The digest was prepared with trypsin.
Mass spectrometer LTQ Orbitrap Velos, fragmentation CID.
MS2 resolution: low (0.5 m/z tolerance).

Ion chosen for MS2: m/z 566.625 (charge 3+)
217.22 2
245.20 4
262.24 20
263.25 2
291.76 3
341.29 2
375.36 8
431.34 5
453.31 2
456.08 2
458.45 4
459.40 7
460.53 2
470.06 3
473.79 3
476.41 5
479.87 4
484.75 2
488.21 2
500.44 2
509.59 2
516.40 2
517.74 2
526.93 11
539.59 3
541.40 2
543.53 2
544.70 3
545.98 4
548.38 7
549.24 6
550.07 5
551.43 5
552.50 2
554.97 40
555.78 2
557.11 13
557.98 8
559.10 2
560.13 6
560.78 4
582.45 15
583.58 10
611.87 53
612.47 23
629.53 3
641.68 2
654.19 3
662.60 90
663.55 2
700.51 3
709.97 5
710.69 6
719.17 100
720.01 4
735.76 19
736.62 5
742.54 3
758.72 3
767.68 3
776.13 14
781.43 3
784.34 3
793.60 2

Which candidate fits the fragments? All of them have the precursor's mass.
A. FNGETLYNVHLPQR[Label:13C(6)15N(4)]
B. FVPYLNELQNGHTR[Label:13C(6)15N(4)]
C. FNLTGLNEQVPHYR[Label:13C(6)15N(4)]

Option C. Matching the b and y ions to the spectrum gives 5 for A, 3 for B and 14 for C.

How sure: 0.99
Fragment assignments:
b2: 262.24
b3: 375.36
b4: 476.41
y8 2+: 526.93
y4: 582.45
y10 2+: 611.87
y11 2+: 662.60
y12 2+: 719.17
y13 2+: 776.13